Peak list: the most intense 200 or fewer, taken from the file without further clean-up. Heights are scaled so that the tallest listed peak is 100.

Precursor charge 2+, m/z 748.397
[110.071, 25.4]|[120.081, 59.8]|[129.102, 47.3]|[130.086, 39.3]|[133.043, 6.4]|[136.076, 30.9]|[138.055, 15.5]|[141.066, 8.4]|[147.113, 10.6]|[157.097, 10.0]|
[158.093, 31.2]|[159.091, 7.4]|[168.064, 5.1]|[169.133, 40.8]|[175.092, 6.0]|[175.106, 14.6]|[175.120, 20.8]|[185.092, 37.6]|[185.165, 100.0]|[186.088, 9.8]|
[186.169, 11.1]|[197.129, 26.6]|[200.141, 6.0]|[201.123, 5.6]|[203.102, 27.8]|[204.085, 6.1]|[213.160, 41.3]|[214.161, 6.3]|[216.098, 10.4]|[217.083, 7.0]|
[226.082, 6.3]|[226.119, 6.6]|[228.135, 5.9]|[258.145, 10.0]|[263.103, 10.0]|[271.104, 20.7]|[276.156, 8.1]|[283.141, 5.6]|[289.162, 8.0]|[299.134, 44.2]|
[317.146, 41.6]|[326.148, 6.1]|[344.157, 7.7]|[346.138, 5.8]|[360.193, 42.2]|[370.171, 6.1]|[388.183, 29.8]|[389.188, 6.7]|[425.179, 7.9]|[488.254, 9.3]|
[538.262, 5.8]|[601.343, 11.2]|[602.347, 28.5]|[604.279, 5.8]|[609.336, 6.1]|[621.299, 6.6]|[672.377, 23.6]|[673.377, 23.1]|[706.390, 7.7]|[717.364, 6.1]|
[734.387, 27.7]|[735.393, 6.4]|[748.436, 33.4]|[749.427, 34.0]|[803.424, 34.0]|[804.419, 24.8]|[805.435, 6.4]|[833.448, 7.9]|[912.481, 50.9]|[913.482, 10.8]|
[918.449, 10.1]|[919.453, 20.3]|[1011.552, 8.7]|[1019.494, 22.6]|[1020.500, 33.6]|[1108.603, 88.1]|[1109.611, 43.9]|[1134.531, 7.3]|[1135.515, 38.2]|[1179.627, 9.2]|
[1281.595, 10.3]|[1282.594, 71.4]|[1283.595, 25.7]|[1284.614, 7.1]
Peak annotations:
147.113 y1+ +K
276.156 y2+ +E
602.347 y5+ +NLV
912.481 y7+ +YF
1011.552 y8+ +V
1108.603 y9+ +P
203.102 b2+ +TT
317.146 b3+ +N
388.183 b4+ +A
129.102 y1-H2O+
130.086 y1-NH3+
258.145 y2-H2O+
185.092 b2-H2O+
299.134 b3-H2O+
370.171 b4-H2O+
175.106 a2+
283.141 int(NAP)
360.193 int(PVY)
425.179 int(YFN)
538.262 int(YFNL)
621.299 int(PVYFN)
734.387 int(PVYFNL)
120.081 imm(F)
136.076 imm(Y)
389.188 b4+ isotope
735.393 int(PVYFNL) isotope
913.482 y7+ isotope
1109.611 y9+ isotope
Ranking:
#1 TTNAPVYFNLVEK, 99%
PTMs: none; Chemical formula: C69H106N16O21; Explained intensity: 43%; Bonds covered: 8 of 12; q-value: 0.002; Protein's organism: Dreissena polymorpha; Precursor neutral mass: 1494.779 Da; Residues the ladder does not order: Y7-F8, N9-V11
Another precursor seems to contribute: VIFDTDMALQANR [z=2] - y1+ 175.120, b2+ 213.160, y2+ 289.162, y4+ 488.254, y5+ 601.343, y6+ 672.377, y7+ 803.424, y8+ 918.449, y9+ 1019.494, y11+ 1281.595

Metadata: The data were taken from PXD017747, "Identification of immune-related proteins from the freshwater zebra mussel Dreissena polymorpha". Organism(s): Dreissena polymorpha. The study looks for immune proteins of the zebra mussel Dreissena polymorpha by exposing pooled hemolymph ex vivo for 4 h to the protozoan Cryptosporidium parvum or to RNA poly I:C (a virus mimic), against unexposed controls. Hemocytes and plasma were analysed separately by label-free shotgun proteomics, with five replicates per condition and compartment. Proteins were proteolysed with trypsin. What were the spectra measured on? Q Exactive HF.